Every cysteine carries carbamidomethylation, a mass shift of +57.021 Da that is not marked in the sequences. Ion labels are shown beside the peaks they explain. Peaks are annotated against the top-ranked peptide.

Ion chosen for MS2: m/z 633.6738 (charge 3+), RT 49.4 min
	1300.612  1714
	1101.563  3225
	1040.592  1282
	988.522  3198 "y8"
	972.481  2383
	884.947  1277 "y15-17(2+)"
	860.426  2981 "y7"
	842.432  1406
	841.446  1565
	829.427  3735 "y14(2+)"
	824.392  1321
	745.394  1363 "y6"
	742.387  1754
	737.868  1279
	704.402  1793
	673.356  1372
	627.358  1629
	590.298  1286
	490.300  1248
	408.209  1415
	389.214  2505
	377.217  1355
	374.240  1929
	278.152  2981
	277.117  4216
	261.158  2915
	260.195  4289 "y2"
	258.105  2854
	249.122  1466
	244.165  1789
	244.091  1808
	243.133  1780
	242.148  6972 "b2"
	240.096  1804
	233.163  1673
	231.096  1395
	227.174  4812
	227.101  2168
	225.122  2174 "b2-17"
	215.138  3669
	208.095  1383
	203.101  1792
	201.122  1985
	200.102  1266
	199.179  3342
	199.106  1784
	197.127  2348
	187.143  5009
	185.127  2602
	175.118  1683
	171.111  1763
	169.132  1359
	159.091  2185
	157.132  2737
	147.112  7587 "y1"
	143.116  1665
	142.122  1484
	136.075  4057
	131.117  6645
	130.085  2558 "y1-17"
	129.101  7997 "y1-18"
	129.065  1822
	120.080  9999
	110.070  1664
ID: LQALENEIKDIQEDLK, 0.90
Calculated mass: 1897.9997 Da
Error: -0.1 ppm
Bond coverage: 6 of 15
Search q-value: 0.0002
Order not fixed by the main ion series: L1-Q2, A3-I8, I11-D14
Probably co-isolated: ITEQEAQEMVDHLVMK/3 at m/z 634.31, with b2 (215.14), y2 (278.15), y3 (377.22), y4 (490.30), y5 (627.36), y6 (742.39)

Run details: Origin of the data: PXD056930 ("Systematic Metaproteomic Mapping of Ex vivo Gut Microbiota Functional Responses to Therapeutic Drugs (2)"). Sample conditions: organism: human gut metagenome; material: feces (ex vivo cultured gut microbiota). Protease: trypsin. Mass spectrometer: Orbitrap Exploris 480. Fragmentation method: HCD.